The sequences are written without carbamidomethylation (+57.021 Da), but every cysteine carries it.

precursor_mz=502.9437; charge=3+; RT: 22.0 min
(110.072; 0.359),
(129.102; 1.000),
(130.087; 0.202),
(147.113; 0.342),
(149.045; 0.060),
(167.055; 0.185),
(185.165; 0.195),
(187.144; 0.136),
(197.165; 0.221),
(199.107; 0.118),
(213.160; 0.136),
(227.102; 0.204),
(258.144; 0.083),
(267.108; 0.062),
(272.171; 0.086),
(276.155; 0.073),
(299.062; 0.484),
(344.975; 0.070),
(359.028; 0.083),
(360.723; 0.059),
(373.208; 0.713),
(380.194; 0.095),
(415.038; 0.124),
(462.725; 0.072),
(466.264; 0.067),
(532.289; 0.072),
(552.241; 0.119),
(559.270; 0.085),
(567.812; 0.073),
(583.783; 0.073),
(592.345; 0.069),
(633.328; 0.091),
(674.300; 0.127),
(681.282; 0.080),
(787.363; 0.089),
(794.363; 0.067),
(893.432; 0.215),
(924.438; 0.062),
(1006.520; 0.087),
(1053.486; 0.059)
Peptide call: KIVIEHLDADPEK (99%)
Modifications: none | Monoisotopic mass: 1505.8090 Da | Error: +0.2 ppm | Backbone bonds with an ion: 10 of 12 | Species: Caulobacter vibrioides | Measured neutral mass: 1505.809 Da
Fragment matches:
- 147.113: y1
- 276.155: y2
- 373.208: y3
- 559.270: y5
- 674.300: y6
- 924.438: y8
- 462.725: y8^2
- 1053.486: y9
- 583.783: y10^2
- 633.328: y11^2
- 360.723: b6^2
- 567.812: b10^2
- 129.102: y1-18
- 130.087: y1-17
- 258.144: y2-18
- 466.264: b8-17^2
- 380.194: IEH internal
- 110.072: H immonium

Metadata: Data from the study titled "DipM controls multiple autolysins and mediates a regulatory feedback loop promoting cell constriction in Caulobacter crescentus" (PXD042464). This one is from Caulobacter vibrioides. Sample conditions: strain: NA1000 derivative; material: cells; extract: anti-FLAG co-immunoprecipitation after formaldehyde crosslinking. Enzyme: trypsin. Mass spectrometer Q Exactive Plus, fragmentation HCD.